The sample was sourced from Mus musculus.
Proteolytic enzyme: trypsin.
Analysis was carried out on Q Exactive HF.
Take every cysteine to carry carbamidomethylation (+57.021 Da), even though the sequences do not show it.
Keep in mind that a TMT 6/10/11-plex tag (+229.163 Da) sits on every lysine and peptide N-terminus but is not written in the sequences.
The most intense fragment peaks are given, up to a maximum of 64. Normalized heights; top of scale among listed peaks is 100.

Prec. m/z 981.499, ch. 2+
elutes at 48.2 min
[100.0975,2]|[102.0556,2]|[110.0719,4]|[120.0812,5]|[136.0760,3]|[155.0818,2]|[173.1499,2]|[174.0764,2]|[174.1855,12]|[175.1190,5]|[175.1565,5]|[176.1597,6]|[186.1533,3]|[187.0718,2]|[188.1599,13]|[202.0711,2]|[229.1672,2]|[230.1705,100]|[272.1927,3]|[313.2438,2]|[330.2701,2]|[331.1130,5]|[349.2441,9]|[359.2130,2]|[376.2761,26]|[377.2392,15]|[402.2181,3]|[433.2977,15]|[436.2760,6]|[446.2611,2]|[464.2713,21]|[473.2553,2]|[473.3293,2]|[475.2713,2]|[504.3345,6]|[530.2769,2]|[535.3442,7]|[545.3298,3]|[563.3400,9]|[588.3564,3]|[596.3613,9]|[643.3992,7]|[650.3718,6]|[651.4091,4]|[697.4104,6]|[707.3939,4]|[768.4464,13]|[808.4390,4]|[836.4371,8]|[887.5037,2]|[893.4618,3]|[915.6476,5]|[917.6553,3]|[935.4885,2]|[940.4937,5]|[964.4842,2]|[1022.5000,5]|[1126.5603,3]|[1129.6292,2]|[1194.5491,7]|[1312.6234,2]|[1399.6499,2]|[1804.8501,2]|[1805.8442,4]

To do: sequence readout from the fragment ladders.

The precursor ion at m/z 981.499 carries charge 2+, so its neutral mass is 1960.983 Da.

From a start of water plus a proton (19.018), the y ions read from the C-terminal end:
y1 376.2761: +357.2583 = K(+229.16)
y2 433.2977: +57.0216 = G
y3 596.3613: +163.0636 = Y
y4 697.4104: +101.0491 = T
y5 768.4464: +71.0360 = A
y7 940.4937: +172.0473 = maybe D + G; order not shown
y ion 1126.5603: +186.0666 = maybe W, or A + D, or E + G; order not shown
y ion 1312.6234: +186.0631 = maybe W, or A + D, or E + G; order not shown
y ion 1399.6499: +87.0265 = S
Subtract the last y ion from the whole peptide (MH+): 562.34 = a gap, left open

b-ion series, N-terminus onward, starting at 1.007 (a proton):
b1 377.2392: +376.2319 = F with the terminal +229.16
b2 464.2713: +87.0321 = S
b3 563.3400: +99.0687 = V
b4 650.3718: +87.0318 = S
b5 707.3939: +57.0221 = G
b6 836.4371: +129.0432 = E
b7 893.4618: +57.0247 = G
b8 1022.5000: +129.0382 = E
b10 1194.5491: +172.0491 = maybe D + G; order not shown

Combined: FSVSGEGE[gap 172.0491]ATYGK. These steps give only the mass of each gap.

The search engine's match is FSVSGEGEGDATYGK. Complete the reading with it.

Gap 172.0491 -> GD (172.048)
The whole peptide comes to 1960.978 Da, against 1960.983 measured.

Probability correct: 99%
Matched peaks: 102.0556 immonium E | 120.0812 immonium F | 136.0760 immonium Y | 187.0718 GE internal | 230.1705 cleaved tag | 349.2441 a1 | 376.2761 y1 | 377.2392 b1 | 433.2977 y2 | 436.2760 a2 | 446.2611 b2-H2O | 464.2713 b2 | 535.3442 a3 | 545.3298 b3-H2O | 563.3400 b3 | 596.3613 y3 | 650.3718 b4 | 697.4104 y4 | 707.3939 b5 | 768.4464 y5 | 808.4390 a6 | 836.4371 b6 | 893.4618 b7 | 940.4937 y7 | 1022.5000 b8 | 1126.5603 y9 | 1194.5491 b10 | 1312.6234 y11 | 1399.6499 y12